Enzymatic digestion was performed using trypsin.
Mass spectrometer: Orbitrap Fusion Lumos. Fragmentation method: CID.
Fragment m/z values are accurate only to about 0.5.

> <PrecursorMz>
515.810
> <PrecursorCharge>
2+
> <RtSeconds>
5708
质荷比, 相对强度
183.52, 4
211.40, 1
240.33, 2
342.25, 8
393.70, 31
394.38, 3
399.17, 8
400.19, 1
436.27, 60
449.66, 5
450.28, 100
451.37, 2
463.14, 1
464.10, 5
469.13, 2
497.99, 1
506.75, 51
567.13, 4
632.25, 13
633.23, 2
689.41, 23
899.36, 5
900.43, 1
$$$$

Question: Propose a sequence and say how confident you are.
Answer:
#1 [+229.1629]-FSPAGPIL - 0.99

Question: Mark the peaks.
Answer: 342.25 y3 | 399.17 y4 | 567.13 y6 | 464.10 b2 | 632.25 b4 | 689.41 b5 | 899.36 b7 | 436.27 a2 | 506.75 precursor-H2O²⁺ | 400.19 y4 isotope | 633.23 b4 isotope | 900.43 b7 isotope

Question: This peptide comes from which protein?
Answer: Polyadenylate-binding protein 1 (PABPC1, P11940), residues 31 to 38; number of other genes with the same peptide: 3.

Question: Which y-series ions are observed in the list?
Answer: y3, y4 and y6.

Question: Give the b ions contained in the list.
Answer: b2, b4, b5 and b7.